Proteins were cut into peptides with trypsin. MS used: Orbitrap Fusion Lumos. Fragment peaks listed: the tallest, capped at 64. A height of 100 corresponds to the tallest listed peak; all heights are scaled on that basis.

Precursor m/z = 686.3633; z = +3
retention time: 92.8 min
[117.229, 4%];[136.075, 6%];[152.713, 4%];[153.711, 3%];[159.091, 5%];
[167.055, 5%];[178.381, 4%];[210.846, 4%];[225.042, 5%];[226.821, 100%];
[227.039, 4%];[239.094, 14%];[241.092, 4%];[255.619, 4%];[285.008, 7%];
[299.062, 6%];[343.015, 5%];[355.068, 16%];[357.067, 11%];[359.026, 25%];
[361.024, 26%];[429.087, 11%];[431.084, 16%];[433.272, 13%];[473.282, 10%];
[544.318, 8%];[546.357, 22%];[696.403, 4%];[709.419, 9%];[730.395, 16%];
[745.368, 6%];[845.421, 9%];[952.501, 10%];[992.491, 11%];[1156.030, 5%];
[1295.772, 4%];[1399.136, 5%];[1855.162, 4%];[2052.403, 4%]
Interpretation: (tmtpro)-QLYQDIFDWAGQLR
Conf.: very high, 99%
PTMs: a TMTpro tag on the N-terminus
Elemental formula: C89[13C]7H142N22[15N]2O26
Calculated monoisotopic mass: 2056.0703 Da
Intensity explained: 28%
Bond coverage: 9 of 13
Annotated peaks:
136.075 → imm Y
159.091 → imm W
433.272 → b1
473.282 → y4
544.318 → y5
546.357 → b2
709.419 → b3
730.395 → y6
845.421 → y7
952.501 → b5
992.491 → y8